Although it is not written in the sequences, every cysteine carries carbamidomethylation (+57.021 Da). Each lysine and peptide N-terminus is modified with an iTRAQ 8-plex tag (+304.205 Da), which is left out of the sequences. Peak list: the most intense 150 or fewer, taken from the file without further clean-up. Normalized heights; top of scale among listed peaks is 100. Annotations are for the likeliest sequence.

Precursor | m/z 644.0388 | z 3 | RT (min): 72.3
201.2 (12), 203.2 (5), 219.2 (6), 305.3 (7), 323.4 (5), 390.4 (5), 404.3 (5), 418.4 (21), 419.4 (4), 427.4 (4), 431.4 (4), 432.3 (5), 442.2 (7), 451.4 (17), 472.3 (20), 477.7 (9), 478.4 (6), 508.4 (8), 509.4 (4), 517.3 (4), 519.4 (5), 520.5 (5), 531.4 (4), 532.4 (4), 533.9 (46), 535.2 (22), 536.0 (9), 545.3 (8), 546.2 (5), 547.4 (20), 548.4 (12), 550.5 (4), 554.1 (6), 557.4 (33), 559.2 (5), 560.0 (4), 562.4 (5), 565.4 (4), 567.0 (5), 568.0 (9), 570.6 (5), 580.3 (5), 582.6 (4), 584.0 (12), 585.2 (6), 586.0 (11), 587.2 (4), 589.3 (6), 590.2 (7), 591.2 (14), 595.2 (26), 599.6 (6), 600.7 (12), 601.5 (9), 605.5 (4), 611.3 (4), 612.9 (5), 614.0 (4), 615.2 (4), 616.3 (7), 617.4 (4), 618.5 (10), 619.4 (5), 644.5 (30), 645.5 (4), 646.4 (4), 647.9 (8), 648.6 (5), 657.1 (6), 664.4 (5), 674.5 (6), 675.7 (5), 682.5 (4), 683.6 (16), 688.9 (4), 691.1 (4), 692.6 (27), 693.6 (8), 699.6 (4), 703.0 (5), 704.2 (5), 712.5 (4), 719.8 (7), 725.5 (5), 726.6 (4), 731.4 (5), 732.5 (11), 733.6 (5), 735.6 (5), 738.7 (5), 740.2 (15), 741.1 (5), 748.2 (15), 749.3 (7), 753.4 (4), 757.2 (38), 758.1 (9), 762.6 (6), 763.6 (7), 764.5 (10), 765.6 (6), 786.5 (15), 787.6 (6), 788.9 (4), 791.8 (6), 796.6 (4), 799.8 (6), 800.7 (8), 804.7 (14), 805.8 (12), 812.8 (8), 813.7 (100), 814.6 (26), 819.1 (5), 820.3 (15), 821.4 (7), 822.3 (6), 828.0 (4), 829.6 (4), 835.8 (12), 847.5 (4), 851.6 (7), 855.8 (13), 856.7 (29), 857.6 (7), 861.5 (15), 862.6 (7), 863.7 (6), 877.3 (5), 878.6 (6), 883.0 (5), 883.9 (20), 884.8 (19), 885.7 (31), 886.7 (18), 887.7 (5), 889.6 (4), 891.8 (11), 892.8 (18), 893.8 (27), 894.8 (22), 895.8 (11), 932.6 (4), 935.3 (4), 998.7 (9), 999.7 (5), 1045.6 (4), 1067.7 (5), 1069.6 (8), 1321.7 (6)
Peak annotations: none
Peptide matches: no reliable match
Neutral mass: 1929.095 Da

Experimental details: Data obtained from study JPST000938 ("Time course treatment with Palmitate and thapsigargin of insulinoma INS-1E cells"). Sample organism: Rattus rattus. Recorded for this sample: material: INS-1E insulinoma cells; strain: INS-1E. Cleavage enzyme: trypsin. The mass spectrometer used was LTQ Orbitrap Velos, with CID as the fragmentation method. Fragments were measured at unit resolution, so match them within 0.5 m/z.